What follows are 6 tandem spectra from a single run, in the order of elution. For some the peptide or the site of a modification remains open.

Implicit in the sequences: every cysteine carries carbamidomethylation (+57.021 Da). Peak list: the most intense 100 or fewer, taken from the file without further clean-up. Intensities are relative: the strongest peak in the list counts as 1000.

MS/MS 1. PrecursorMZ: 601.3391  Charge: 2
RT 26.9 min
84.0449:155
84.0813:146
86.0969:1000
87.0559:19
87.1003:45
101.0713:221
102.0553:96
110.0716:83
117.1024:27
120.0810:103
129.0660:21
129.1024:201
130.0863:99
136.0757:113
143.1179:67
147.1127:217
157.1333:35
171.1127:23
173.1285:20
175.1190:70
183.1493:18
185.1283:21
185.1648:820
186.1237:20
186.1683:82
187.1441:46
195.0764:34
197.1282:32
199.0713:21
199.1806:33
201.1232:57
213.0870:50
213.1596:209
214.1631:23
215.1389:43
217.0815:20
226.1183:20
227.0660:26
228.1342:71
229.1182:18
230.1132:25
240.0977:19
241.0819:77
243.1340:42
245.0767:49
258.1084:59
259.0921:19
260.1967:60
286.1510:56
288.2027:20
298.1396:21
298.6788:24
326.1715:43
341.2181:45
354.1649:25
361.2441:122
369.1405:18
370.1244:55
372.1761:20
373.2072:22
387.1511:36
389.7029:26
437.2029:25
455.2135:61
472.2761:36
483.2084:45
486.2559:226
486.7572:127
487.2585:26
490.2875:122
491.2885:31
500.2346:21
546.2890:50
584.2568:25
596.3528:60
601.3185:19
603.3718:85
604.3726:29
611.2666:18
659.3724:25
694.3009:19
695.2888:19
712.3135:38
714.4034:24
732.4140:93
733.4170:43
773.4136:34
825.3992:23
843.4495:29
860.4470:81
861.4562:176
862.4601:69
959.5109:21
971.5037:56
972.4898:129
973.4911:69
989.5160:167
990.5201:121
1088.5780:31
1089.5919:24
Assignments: 147.1127 y1, 260.1967 y2, 361.2441 y3, 490.2875 y4, 603.3718 y5, 732.4140 y6, 861.4562 y7, 989.5160 y8, 1088.5780 y9, 213.1596 b2, 341.2181 b3, 129.1024 y1-H2O, 130.0863 y1-NH3, 472.2761 y4-H2O, 714.4034 y6-H2O, 843.4495 y7-H2O, 971.5037 y8-H2O, 972.4898 y8-NH3, 486.2559 y8-H2O 2+, 185.1648 a2, 187.1441 int(TI-CO), 197.1282 int(TI-H2O), 215.1389 int(TI), 228.1342 int(VQ), 230.1132 int(QE-CO), 240.0977 int(QE-H2O), 241.0819 int(EE-H2O), 243.1340 int(EI), 258.1084 int(QE), 259.0921 int(EE), 354.1649 int(EEI-H2O), 369.1405 int(QEE-H2O), 372.1761 int(EEI), 387.1511 int(QEE), 500.2346 int(QEEI), 84.0449 imm E-H2O, 84.0813 imm K-NH3, 86.0969 imm L/I, 101.0713 imm Q, 102.0553 imm E, 87.1003 imm L/I isotope, 186.1683 a2 isotope, 214.1631 b2 isotope, 486.7572 y8-H2O 2+ isotope, 487.2585 y8-H2O 2+ 2nd isotope, 491.2885 y4 isotope, 604.3726 y5 isotope, 733.4170 y6 isotope, 862.4601 y7 isotope, 973.4911 y8-NH3 isotope, 990.5201 y8 isotope
Suggested sequence: LVQEEIETIK
Posterior probability: 0.99
Modifications: none | Measured neutral mass: 1200.664 Da | Order not shown by the fragments: none

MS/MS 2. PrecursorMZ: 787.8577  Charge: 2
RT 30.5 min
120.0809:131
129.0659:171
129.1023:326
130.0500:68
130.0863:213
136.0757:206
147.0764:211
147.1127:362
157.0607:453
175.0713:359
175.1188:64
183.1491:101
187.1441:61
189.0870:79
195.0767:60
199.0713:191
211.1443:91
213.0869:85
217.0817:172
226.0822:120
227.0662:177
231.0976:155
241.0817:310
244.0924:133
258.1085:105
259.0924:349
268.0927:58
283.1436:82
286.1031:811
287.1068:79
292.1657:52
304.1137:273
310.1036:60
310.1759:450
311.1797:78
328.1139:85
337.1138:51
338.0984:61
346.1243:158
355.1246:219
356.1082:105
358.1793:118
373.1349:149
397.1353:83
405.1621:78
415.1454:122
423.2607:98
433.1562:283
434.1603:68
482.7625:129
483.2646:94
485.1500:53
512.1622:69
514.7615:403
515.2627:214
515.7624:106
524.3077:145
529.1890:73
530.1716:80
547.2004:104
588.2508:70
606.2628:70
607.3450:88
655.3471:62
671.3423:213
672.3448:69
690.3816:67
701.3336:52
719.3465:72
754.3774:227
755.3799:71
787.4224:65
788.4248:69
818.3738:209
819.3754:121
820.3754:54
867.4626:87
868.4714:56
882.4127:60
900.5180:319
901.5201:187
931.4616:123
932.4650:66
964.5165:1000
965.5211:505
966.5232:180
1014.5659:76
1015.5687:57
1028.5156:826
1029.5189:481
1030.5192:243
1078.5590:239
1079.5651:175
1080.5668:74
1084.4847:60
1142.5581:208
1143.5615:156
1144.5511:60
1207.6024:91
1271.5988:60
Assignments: 147.1127 y1, 310.1759 y2, 423.2607 y3, 524.3077 y4, 671.3423 y5, 818.3738 y6, 931.4616 y7, 1028.5156 y8, 514.7615 y8 2+, 1142.5581 y9, 1271.5988 y10, 175.0713 b2, 304.1137 b3, 433.1562 b4, 547.2004 b5, 129.1023 y1-H2O, 130.0863 y1-NH3, 292.1657 y2-H2O, 607.3450 y5-CH4SO, 754.3774 y6-CH4SO, 867.4626 y7-CH4SO, 964.5165 y8-CH4SO, 482.7625 y8-CH4SO 2+, 1078.5590 y9-CH4SO, 1207.6024 y10-CH4SO, 157.0607 b2-H2O, 286.1031 b3-H2O, 415.1454 b4-H2O, 529.1890 b5-H2O, 530.1716 b5-NH3, 147.0764 a2, 405.1621 a4, 183.1491 int(PL-CO), 189.0870 int(SE-CO), 199.0713 int(SE-H2O), 211.1443 int(PL), 217.0817 int(SE), 226.0822 int(EN-H2O), 231.0976 int(EE-CO), 241.0817 int(EE-H2O), 244.0924 int(EN), 259.0924 int(EE), 328.1139 int(SEE-H2O), 346.1243 int(SEE), 355.1246 int(EEN-H2O), 358.1793 int(PLM(ox)), 373.1349 int(EEN), 606.2628 int(PLM(ox)M(ox)T), 719.3465 int(PLM(ox)M(ox)TL), 136.0757 imm Y, 287.1068 b3-H2O isotope, 311.1797 y2 isotope, 434.1603 b4 isotope, 483.2646 y8-CH4SO 2+ isotope, 515.2627 y8 2+ isotope, 515.7624 y8 2+ 2nd isotope, 672.3448 y5 isotope, 755.3799 y6-CH4SO isotope, 819.3754 y6 isotope, 820.3754 y6 2nd isotope, 868.4714 y7-CH4SO isotope, 932.4650 y7 isotope, 965.5211 y8-CH4SO isotope, 966.5232 y8-CH4SO 2nd isotope, 1029.5189 y8 isotope, 1030.5192 y8 2nd isotope, 1079.5651 y9-CH4SO isotope, 1080.5668 y9-CH4SO 2nd isotope, 1143.5615 y9 isotope
Suggested sequence: SSEENPLM(ox)M(ox)TLYK
Posterior probability: 0.99
Modifications: oxidation on M8 and oxidation on M9 | Measured neutral mass: 1573.701 Da | Order not shown by the fragments: none

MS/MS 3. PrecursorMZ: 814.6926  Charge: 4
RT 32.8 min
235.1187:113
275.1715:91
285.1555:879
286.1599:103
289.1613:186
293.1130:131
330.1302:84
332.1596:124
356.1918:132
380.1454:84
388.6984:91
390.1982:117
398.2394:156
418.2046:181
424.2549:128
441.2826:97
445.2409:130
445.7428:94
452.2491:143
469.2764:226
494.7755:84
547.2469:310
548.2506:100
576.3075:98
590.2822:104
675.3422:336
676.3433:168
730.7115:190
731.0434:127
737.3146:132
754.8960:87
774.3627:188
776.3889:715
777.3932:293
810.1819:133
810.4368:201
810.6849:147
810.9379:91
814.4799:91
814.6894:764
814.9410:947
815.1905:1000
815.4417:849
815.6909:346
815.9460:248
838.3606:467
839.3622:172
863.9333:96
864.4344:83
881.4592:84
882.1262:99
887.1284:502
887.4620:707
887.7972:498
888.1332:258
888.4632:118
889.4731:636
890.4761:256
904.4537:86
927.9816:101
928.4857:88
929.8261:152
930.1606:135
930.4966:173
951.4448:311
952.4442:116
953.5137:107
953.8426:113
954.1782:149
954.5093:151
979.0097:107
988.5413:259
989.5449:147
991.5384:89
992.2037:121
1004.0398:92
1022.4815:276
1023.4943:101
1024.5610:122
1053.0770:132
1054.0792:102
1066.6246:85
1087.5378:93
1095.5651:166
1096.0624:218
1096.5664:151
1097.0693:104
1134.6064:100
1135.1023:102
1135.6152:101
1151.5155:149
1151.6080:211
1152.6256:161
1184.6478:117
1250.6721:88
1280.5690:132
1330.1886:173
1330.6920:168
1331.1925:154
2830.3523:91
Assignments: 289.1613 y3, 418.2046 y4, 547.2469 y5, 675.3422 y6, 776.3889 y7, 388.6984 y7 2+, 889.4731 y8, 445.2409 y8 2+, 988.5413 y9, 494.7755 y9 2+, 1151.6080 y10, 576.3075 y10 2+, 1250.6721 y11, 863.9333 y15 2+, 927.9816 y16 2+, 1095.5651 y19 2+, 730.7115 y19 3+, 1330.1886 y24 2+, 887.1284 y24 3+, 929.8261 y25 3+, 953.5137 y26 3+, 285.1555 b3, 398.2394 b4, 469.2764 b5, 1066.6246 b11, 1053.0770 b20 2+, 1134.6064 b21 2+, 452.2491 b5-NH3, 441.2826 a5, 810.1819 precursor-H2O 4+, 810.4368 precursor-NH3 4+, 814.6894 precursor 4+, 235.1187 int(PH), 330.1302 int(EAE), 286.1599 b3 isotope, 445.7428 y8 2+ isotope, 548.2506 y5 isotope, 676.3433 y6 isotope, 731.0434 y19 3+ isotope, 777.3932 y7 isotope, 810.6849 precursor-NH3 4+ isotope, 810.9379 precursor-NH3 4+ 2nd isotope, 814.9410 precursor 4+ isotope, 815.1905 precursor 4+ 2nd isotope, 815.4417 precursor 4+ 3rd isotope, 864.4344 y15 2+ isotope, 887.4620 y24 3+ isotope, 887.7972 y24 3+ 2nd isotope, 888.1332 y24 3+ 3rd isotope, 890.4761 y8 isotope, 928.4857 y16 2+ isotope, 930.1606 y25 3+ isotope, 930.4966 y25 3+ 2nd isotope, 953.8426 y26 3+ isotope, 954.1782 y26 3+ 2nd isotope, 954.5093 y26 3+ 3rd isotope, 989.5449 y9 isotope, 1096.0624 y19 2+ isotope, 1096.5664 y19 2+ 2nd isotope, 1097.0693 y19 2+ 3rd isotope, 1135.1023 b21 2+ isotope, 1330.6920 y24 2+ isotope, 1331.1925 y24 2+ 2nd isotope
Suggested sequence: GQVLAKPGTITPHTKFEAEVYVLTKEEGGR
Posterior probability: 0.99
Modifications: none | Measured neutral mass: 3254.741 Da | Order not shown by the fragments: G1-V3, P7-T11, P12-T14, F16-E19, G28-R30

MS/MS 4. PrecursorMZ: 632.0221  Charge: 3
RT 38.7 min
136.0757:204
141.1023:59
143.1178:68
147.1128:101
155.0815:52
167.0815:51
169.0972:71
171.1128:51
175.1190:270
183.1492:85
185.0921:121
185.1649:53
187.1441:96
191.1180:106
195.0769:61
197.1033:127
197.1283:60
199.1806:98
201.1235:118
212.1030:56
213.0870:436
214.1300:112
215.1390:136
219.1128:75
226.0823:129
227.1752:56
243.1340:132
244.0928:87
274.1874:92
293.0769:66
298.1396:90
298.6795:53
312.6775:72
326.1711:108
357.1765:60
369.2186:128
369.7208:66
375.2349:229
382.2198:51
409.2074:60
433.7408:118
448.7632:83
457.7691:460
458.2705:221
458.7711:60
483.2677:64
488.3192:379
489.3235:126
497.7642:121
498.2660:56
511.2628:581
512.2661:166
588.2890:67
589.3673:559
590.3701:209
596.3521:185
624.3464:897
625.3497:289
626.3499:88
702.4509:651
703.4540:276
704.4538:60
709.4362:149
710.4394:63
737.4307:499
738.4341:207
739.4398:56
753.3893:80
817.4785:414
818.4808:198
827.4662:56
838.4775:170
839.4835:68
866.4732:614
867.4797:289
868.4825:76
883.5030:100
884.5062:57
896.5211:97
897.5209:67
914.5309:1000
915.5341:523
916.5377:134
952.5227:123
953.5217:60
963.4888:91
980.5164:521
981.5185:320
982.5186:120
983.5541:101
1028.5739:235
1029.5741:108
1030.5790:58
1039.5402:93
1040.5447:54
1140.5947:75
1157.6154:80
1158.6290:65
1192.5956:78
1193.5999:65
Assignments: 175.1190 y1, 274.1874 y2, 375.2349 y3, 488.3192 y4, 589.3673 y5, 702.4509 y6, 817.4785 y7, 914.5309 y8, 457.7691 y8 2+, 1028.5739 y9, 1157.6154 y10, 214.1300 b2, 382.2198 b4, 511.2628 b5, 624.3464 b6, 312.6775 b6 2+, 737.4307 b7, 369.2186 b7 2+, 866.4732 b8, 433.7408 b8 2+, 980.5164 b9, 1192.5956 b11, 896.5211 y8-H2O, 448.7632 y8-H2O 2+, 1140.5947 y10-NH3, 197.1033 b2-NH3, 963.4888 b9-NH3, 588.2890 b11-NH3 2+, 483.2677 a5, 596.3521 a6, 709.4362 a7, 838.4775 a8, 952.5227 a9, 141.1023 int(PA-CO), 169.0972 int(PA), 185.0921 int(PD-CO), 187.1441 int(LT-CO), 197.1283 int(LT-H2O), 199.1806 int(IL-CO), 201.1235 int(TV), 212.1030 int(NP), 213.0870 int(PD), 215.1390 int(LT), 226.0823 int(EN-H2O), 227.1752 int(IL), 243.1340 int(EI), 244.0928 int(EN), 298.1396 int(PAE), 326.1711 int(PDL), 357.1765 int(LEN), 369.7208 b7 2+ isotope, 458.2705 y8 2+ isotope, 458.7711 y8 2+ 2nd isotope, 489.3235 y4 isotope, 512.2661 b5 isotope, 590.3701 y5 isotope, 625.3497 b6 isotope, 626.3499 b6 2nd isotope, 703.4540 y6 isotope, 704.4538 y6 2nd isotope, 710.4394 a7 isotope, 738.4341 b7 isotope, 739.4398 b7 2nd isotope, 818.4808 y7 isotope, 839.4835 a8 isotope, 867.4797 b8 isotope, 868.4825 b8 2nd isotope, 897.5209 y8-H2O isotope, 915.5341 y8 isotope, 916.5377 y8 2nd isotope, 953.5217 a9 isotope, 981.5185 b9 isotope, 982.5186 b9 2nd isotope, 1029.5741 y9 isotope, 1030.5790 y9 2nd isotope, 1193.5999 b11 isotope
Suggested sequence: GRPAEILENPDLTLTVR
Posterior probability: 0.50
Not ruled out: GRPAEIIENPDLTLTVR [0.50]
Leucine and isoleucine cannot be told apart here.
Measured neutral mass: 1893.044 Da

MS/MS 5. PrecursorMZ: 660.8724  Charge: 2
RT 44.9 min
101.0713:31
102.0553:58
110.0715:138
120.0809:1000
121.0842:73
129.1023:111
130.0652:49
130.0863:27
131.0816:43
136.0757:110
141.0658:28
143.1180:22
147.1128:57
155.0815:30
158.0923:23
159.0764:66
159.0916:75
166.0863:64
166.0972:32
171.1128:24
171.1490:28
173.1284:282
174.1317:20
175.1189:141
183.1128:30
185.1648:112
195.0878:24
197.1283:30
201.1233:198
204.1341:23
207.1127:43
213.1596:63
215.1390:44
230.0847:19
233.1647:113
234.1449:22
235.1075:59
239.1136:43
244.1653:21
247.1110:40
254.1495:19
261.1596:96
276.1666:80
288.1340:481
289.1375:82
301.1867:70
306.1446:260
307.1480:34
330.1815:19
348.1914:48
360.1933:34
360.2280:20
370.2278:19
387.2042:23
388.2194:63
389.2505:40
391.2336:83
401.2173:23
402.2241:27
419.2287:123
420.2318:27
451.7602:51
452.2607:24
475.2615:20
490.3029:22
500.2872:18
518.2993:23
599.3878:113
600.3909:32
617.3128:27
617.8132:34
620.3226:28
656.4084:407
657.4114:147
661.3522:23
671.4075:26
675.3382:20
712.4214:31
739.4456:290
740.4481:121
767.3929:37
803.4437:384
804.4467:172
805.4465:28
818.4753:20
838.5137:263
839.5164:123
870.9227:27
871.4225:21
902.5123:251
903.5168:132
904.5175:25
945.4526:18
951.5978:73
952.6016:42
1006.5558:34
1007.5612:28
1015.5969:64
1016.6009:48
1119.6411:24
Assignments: 175.1189 y1, 276.1666 y2, 389.2505 y3, 599.3878 y5, 656.4084 y6, 803.4437 y7, 402.2241 y7 2+, 902.5123 y8, 451.7602 y8 2+, 1015.5969 y9, 159.0764 b2, 306.1446 b3, 419.2287 b4, 518.2993 b5, 158.0923 y1-NH3, 739.4456 y7-CH4SO, 370.2278 y7-CH4SO 2+, 838.5137 y8-CH4SO, 951.5978 y9-CH4SO, 141.0658 b2-H2O, 288.1340 b3-H2O, 401.2173 b4-H2O, 500.2872 b5-H2O, 131.0816 a2, 391.2336 a4, 490.3029 a5, 155.0815 int(GP), 185.1648 int(LV-CO), 197.1283 int(LT-H2O), 207.1127 int(SF-CO), 213.1596 int(LV), 215.1390 int(LT), 233.1647 int(FL-CO), 235.1075 int(SF), 247.1110 int(VM(ox)), 261.1596 int(FL), 330.1815 int(SFL-H2O), 348.1914 int(SFL), 360.1933 int(LVM(ox)), 360.2280 int(FLV), 120.0809 imm F, 121.0842 imm F isotope, 289.1375 b3-H2O isotope, 307.1480 b3 isotope, 420.2318 b4 isotope, 452.2607 y8 2+ isotope, 600.3909 y5 isotope, 657.4114 y6 isotope, 740.4481 y7-CH4SO isotope, 804.4467 y7 isotope, 805.4465 y7 2nd isotope, 839.5164 y8-CH4SO isotope, 903.5168 y8 isotope, 904.5175 y8 2nd isotope, 952.6016 y9-CH4SO isotope, 1016.6009 y9 isotope
Suggested sequence: ASFLVM(ox)GPLLTR
Posterior probability: 0.99
Modifications: oxidation on M6 | Measured neutral mass: 1319.730 Da | Order not shown by the fragments: A1-S2, P8-L9
Likely also present: TVISTFGLISPGK/2 at m/z 660.38, with 147.1128 y1, 201.1233 b2, 204.1341 y2, 301.1867 y3, 388.2194 y4, 671.4075 y7, 818.4753 y8, 1006.5558 y10, 1119.6411 y11

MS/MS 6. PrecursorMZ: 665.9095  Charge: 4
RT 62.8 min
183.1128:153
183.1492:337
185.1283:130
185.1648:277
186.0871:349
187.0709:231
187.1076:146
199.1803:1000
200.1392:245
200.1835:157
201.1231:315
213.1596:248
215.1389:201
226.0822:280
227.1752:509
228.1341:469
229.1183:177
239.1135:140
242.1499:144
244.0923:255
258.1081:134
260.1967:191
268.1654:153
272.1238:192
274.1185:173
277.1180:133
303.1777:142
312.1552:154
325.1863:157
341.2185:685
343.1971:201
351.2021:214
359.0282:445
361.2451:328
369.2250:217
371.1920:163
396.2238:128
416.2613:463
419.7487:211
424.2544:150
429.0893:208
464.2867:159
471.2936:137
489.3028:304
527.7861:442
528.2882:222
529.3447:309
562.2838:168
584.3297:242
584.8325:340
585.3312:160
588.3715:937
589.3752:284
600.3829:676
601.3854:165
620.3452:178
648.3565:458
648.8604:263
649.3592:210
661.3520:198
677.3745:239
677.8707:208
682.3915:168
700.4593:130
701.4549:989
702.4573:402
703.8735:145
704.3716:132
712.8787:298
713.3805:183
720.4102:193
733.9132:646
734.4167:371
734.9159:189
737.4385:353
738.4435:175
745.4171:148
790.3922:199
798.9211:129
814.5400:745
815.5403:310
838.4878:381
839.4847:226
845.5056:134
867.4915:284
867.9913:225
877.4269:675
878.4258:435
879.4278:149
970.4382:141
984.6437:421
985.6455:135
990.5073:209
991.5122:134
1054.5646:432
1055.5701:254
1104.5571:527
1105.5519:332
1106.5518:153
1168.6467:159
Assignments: 260.1967 y2, 361.2451 y3, 489.3028 y4, 588.3715 y5, 701.4549 y6, 814.5400 y7, 984.6437 y9, 272.1238 b3, 371.1920 b4, 1168.6467 b11, 584.8325 b11 2+, 733.9132 b15 2+, 867.4915 b18 2+, 471.2936 y4-H2O, 343.1971 a4, 186.0871 int(GAG), 242.1499 int(IGA), 268.1654 int(GPI), 325.1863 int(GPIG), 341.2185 int(LVQ), 585.3312 b11 2+ isotope, 589.3752 y5 isotope, 702.4573 y6 isotope, 734.4167 b15 2+ isotope, 734.9159 b15 2+ 2nd isotope, 815.5403 y7 isotope, 867.9913 b18 2+ isotope, 985.6455 y9 isotope
Suggested sequence: VGDVKDKDIVVIGAGPIGILLVQTLK
Posterior probability: 0.99
Modifications: none | Measured neutral mass: 2659.609 Da | Order not shown by the fragments: V1-D3, K5-V11, I12-G15, P16-I17, L25-K26

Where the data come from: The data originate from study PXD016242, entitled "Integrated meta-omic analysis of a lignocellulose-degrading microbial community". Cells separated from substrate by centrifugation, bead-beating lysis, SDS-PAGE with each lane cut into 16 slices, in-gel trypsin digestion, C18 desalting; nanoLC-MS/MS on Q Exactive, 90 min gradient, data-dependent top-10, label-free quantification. Sample details: organism: SEM1b microbial consortium (Ruminiclostridium thermocellum, Coprothermobacter proteolyticus, Methanothermobacter thermautotrophicus and others); material: cells from culture; medium: spruce cellulose medium; time: 23 h. Digested with trypsin. These are HCD spectra acquired on Q Exactive.